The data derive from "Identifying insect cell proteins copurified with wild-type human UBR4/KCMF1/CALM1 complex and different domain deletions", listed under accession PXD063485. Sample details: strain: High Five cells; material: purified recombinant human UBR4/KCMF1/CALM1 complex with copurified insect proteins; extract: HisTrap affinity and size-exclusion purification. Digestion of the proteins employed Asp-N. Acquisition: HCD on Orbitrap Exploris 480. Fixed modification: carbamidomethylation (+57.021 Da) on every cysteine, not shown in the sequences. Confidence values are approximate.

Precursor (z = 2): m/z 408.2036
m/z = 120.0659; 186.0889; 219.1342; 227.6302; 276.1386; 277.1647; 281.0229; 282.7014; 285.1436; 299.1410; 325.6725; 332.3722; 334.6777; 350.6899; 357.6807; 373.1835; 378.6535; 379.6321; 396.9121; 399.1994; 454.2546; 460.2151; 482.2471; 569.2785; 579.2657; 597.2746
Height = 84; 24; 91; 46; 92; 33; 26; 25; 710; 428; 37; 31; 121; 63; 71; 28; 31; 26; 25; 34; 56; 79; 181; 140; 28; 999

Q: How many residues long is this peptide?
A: It contains 7 residues.

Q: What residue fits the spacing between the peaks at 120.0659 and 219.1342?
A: They sit 99.0683 apart, and that matches valine (V) (residue mass 99.0684).

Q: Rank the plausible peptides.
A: DTRSHVT [99%]

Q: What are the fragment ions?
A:
- 597.2746: b5
- 299.1410: b5²⁺
- 482.2471: internal TRSH
- 569.2785: a5
- 219.1342: y2
- 120.0659: y1
- 460.2151: b4
- 350.6899: y6²⁺
- 399.1994: p-H2O²⁺
- 373.1835: b3
- 579.2657: b5-H2O

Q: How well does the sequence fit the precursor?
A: The deviation from the calculated m/z of 408.2039 is -0.8 ppm.

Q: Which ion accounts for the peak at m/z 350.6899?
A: For m/z 350.6899, the assignment is y6²⁺: the last 6 residues (TRSHVT), charge 2+.